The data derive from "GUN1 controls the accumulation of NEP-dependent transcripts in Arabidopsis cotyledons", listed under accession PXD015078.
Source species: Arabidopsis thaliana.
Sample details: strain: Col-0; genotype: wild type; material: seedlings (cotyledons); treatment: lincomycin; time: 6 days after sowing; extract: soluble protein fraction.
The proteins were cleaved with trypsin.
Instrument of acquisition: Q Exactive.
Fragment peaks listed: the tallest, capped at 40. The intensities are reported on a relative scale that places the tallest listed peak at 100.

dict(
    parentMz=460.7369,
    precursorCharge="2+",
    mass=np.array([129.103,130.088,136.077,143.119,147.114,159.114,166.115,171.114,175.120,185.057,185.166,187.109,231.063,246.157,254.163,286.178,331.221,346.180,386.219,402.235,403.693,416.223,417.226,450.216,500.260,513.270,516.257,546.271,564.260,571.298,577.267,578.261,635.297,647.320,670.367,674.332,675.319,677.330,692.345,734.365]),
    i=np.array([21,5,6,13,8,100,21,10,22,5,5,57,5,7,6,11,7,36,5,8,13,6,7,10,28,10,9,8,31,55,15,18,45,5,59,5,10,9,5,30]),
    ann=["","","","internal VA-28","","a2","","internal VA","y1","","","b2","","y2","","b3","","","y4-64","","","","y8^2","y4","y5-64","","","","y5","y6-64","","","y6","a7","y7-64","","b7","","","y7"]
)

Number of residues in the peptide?
It contains 9 residues.

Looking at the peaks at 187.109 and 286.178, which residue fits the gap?
The gap is 99.069, which matches valine (V), residue mass 99.068.

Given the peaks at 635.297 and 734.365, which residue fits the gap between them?
Subtraction gives 99.068, which matches the residue mass of valine (V) (99.068).

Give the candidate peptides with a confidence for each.
SVVANGM(ox)AR (very high)

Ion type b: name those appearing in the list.
b2, b3 and b7.